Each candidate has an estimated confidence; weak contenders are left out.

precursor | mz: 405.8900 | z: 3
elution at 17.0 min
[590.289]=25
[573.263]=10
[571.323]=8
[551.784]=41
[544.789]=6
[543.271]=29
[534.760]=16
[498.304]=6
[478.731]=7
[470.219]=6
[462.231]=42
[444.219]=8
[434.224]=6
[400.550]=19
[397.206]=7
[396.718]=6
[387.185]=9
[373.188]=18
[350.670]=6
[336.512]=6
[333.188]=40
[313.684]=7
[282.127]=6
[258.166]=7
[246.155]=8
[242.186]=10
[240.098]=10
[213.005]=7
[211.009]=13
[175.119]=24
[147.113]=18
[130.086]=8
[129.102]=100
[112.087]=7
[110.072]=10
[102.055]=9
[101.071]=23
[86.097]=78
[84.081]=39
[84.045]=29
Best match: LKQQQQESAR
How sure: 0.90
Alternative assignments: none found
Molecular formula: C49H86N18O18; Precursor error: +9.4 ppm; Intensity explained: 61%; From protein: Pre-mRNA-splicing regulator WTAP (WTAP, Q15007); Observed mass: 1214.648 Da; Order taken from the database: none
Ion assignments: 84.045 is immonium E-H2O, 84.081 is immonium K-NH3, 86.097 is immonium L/I, 101.071 is immonium Q, 102.055 is immonium E, 112.087 is immonium R-NH3, 175.119 is y(1), 242.186 is b(2), 246.155 is y(2), 313.684 is b(5)++, 333.188 is y(3), 350.670 is y(6)-H2O++, 444.219 is y(4)-H2O, 462.231 is y(4), 478.731 is y(8)-H2O++, 498.304 is b(4), 543.271 is y(9)-NH3++, 551.784 is y(9)++, 573.263 is y(5)-NH3, 590.289 is y(5)

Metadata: Taxonomy: Homo sapiens. The data were collected using HCD fragmentation.